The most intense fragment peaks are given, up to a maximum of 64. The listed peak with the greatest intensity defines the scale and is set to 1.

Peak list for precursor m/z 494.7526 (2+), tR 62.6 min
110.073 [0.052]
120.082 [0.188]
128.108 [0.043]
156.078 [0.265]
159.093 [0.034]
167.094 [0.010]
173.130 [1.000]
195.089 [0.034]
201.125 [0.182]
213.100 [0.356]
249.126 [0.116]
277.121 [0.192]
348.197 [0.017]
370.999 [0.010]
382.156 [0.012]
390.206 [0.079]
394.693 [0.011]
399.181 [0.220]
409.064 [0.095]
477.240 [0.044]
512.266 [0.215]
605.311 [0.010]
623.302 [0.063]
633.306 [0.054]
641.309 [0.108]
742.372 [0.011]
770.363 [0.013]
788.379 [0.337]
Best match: SIFELWGH
Confidence: almost certain
Modified residues: none
Theoretical neutral mass: 987.4814 Da
Precursor error: +9.3 ppm
Backbone bonds with an ion: 6 of 7
From protein: tRNA (guanine(10)-N(2))-methyltransferase TRMT11 (TRMT11, Q7Z4G4)
Location: 72-79
Neutral mass: 987.491 Da
Fragment ions:
mz,ion
110.073,immonium H
120.082,immonium F
156.078,y1+
159.093,immonium W
173.130,a2+
195.089,y2-H2O+
201.125,b2+
213.100,y2+
249.126,int FE-CO
277.121,int FE
348.197,b3+
390.206,int IFE
394.693,y6++
399.181,y3+
477.240,b4+
512.266,y4+
623.302,y5-H2O+
641.309,y5+
770.363,y6-H2O+
788.379,y6+

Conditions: Species of origin: Homo sapiens. Peptide fragmentation: HCD.